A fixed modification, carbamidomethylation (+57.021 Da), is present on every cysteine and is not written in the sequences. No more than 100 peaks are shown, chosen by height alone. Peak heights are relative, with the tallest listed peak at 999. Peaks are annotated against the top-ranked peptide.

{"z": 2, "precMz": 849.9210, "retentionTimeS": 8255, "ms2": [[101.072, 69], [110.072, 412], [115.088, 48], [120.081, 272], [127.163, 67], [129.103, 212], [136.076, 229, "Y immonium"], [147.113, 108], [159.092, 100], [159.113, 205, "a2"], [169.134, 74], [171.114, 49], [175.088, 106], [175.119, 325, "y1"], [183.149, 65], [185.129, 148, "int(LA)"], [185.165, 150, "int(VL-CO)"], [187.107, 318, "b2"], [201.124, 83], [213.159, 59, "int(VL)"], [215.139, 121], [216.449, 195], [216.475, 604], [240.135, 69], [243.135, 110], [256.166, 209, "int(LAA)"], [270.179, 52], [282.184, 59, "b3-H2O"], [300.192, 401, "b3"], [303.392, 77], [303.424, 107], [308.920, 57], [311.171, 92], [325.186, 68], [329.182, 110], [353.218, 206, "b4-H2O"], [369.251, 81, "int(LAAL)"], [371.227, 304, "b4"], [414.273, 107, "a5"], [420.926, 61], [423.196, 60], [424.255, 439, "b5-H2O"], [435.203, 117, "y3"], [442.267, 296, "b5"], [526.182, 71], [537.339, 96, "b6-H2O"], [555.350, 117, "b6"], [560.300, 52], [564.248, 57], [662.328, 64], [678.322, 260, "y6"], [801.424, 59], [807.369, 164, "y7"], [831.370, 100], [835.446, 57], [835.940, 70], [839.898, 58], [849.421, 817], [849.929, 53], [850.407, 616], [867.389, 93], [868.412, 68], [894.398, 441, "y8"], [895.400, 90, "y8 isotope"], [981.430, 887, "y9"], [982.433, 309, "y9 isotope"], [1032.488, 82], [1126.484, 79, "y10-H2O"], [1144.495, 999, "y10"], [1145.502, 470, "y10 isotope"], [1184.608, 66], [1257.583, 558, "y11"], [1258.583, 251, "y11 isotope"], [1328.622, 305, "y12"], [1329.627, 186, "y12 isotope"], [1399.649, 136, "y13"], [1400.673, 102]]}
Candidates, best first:
1) SVLAALYSSEGSVMER 99%
Modifications: none
Precursor mass error: -1.2 ppm
Matched intensity: 60%
Cleavages seen: 11 of 15
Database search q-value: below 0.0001
Protein's organism: Homo sapiens
Neutral mass: 1697.827 Da

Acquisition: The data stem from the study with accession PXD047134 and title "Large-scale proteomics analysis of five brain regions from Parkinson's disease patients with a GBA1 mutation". This sample is of Homo sapiens origin. Sample details: material: brain tissue; clinical group: idiopathic Parkinson's disease. The peptides result from digestion with trypsin. The fragmentation method was HCD, and the measurements were made on Q Exactive HF.